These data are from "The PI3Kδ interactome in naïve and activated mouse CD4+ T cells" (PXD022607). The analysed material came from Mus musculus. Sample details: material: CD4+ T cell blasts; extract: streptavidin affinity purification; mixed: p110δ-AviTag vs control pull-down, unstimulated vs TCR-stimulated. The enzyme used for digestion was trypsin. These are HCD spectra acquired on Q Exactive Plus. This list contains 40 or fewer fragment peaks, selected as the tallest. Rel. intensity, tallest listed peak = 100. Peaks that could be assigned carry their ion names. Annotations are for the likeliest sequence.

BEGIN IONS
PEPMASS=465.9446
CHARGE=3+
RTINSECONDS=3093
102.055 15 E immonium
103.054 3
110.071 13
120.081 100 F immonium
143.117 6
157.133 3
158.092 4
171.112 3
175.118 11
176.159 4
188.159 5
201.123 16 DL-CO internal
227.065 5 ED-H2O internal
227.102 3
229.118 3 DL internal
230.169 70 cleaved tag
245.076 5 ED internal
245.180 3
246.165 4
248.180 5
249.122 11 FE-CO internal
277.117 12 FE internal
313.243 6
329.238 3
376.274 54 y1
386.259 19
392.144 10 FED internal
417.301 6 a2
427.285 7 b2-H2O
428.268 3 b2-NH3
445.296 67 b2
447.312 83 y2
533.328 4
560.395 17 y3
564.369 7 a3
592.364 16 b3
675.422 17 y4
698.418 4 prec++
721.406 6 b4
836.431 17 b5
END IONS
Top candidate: SK(+229.16)FEDLAK(+229.16)
Chance of being right: 99%
Modifications: a TMT 6/10/11-plex tag on K2 and a TMT 6/10/11-plex tag on K8
Formula: C58[13C]8H108N12[15N]2O18
Theoretical neutral mass: 1394.8175 Da
Explained intensity: 85%
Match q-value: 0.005
Measured neutral mass: 1394.812 Da
Order not shown by the fragments: S1-K2